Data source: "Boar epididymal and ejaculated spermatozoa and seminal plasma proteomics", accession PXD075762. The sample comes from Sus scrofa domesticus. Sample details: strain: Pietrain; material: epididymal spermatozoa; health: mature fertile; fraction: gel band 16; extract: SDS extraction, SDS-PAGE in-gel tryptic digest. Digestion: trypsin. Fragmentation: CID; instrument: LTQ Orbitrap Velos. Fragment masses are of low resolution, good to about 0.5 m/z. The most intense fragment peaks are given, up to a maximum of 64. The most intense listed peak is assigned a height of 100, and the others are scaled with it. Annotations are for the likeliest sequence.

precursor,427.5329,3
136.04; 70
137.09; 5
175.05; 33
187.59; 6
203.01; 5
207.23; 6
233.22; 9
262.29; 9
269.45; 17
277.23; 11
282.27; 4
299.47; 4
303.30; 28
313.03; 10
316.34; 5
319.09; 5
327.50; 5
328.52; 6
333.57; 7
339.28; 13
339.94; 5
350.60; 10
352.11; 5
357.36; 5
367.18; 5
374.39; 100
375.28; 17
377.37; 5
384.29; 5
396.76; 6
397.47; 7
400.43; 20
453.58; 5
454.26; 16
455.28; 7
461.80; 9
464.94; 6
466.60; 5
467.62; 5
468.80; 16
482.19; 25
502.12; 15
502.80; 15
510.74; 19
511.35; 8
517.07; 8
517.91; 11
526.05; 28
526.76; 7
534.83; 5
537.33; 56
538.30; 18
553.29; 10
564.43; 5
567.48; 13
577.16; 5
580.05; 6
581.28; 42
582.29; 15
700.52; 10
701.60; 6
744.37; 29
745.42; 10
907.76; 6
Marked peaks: 175.05 -> y1; 303.30 -> y2; 374.39 -> y3; 537.33 -> y4; 269.45 -> y4++; 700.52 -> y5; 400.43 -> y6++; 468.80 -> y7++; 313.03 -> y7+++; 526.05 -> y8++; 482.19 -> b4; 581.28 -> b5; 744.37 -> b6; 357.36 -> y3-NH3; 454.26 -> b7++ or a4; 136.04 -> imm Y; 375.28 -> y3 M+1; 538.30 -> y4 M+1; 582.29 -> b5 M+1; 701.60 -> y5 M+1; 745.42 -> b6 M+1
Match: C[Pyro-carbamidomethyl]SNHVYYAKR 75% / something else 25%